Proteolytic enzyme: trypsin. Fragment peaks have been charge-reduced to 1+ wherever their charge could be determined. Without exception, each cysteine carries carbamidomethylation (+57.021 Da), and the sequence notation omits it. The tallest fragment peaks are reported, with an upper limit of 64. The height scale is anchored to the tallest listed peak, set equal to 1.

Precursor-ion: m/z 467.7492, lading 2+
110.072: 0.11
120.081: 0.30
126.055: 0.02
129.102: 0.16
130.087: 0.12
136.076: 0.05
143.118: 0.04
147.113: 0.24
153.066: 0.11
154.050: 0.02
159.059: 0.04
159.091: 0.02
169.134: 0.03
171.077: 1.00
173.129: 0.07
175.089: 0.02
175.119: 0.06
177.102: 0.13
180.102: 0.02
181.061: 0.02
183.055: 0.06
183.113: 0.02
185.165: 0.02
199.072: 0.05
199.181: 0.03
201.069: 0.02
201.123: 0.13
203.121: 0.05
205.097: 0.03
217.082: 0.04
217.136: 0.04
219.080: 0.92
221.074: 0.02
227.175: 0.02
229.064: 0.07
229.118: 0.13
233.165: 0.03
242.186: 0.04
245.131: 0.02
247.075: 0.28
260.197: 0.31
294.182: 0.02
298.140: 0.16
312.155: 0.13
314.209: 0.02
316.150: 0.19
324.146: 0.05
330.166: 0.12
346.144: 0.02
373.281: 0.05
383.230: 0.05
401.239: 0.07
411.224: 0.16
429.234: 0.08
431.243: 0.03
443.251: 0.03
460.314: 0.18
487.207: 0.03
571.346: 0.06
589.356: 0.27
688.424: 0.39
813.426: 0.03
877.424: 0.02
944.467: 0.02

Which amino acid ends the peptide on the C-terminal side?
Residue: lysine (K).

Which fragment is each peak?
y1 (147.113); y2 (260.197); y3 (373.281); y4 (460.314); y5 (589.356); y6 (688.424); b2 (247.075); b3 (346.144); y1-H2O (129.102); y1-NH3 (130.087); y2-H2O (242.186); y5-H2O (571.346); b2-H2O (229.064); a2 (219.080); SI-CO internal (173.129); SI-H2O internal (183.113); ES-H2O internal (199.072); II-CO internal (199.181); SI internal (201.123); ES internal (217.082); II internal (227.175); VE internal (229.118); VES-H2O internal (298.140); ESI-H2O internal (312.155); SII internal (314.209); VES internal (316.150); ESI internal (330.166); VESI internal (429.234); ESII internal (443.251)

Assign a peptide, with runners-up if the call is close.
DMVESIIK
Chance of being right: 0.99

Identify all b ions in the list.
b2 and b3.